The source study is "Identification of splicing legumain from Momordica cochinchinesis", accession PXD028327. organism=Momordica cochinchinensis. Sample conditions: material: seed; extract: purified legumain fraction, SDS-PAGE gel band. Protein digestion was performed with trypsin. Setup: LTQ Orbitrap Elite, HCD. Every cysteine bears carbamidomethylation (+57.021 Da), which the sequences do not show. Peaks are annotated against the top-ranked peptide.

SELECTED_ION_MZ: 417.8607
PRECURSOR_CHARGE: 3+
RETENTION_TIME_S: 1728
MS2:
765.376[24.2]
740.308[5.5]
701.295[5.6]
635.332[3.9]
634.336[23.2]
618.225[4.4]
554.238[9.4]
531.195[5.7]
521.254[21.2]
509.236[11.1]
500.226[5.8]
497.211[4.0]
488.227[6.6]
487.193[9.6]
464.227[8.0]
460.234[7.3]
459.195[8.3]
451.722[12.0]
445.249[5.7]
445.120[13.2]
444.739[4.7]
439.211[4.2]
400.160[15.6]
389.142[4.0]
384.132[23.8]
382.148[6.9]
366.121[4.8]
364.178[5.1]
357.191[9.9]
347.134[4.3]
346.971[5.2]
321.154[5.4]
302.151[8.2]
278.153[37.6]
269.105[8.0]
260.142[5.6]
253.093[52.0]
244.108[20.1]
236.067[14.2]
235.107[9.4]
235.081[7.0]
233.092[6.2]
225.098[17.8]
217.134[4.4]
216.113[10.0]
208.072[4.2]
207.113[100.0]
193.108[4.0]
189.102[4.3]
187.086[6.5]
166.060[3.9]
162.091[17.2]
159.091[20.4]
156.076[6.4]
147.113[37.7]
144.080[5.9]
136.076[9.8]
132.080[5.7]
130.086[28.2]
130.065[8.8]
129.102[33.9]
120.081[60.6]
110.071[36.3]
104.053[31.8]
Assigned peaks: immonium M at 104.053; immonium H at 110.071; immonium F at 120.081; y(1)-H2O at 129.102; y(1)-NH3 at 130.086; y(1) at 147.113; immonium W at 159.091; a(2) at 207.113; int GW-CO at 216.113; int DH-CO at 225.098; b(2) at 235.107; int GW at 244.108; int DH at 253.093; y(2)-H2O at 260.142; int HM at 269.105; y(2) at 278.153; int MIG at 302.151; int IGW at 357.191; int DHM at 384.132; int FDH at 400.160; int HMIG at 439.211; y(7)(2+) at 451.722; a(4) at 459.195; y(3) at 464.227; b(4) at 487.193; y(8)-H2O(2+) at 500.226; y(8)(2+) at 509.236; y(4) at 521.254; y(5) at 634.336; y(6) at 765.376
Ranking: {"SFDHMIGWMK": 0.50, "SFDHMLGWMK": 0.50}
Neutral mass: 1250.560 Da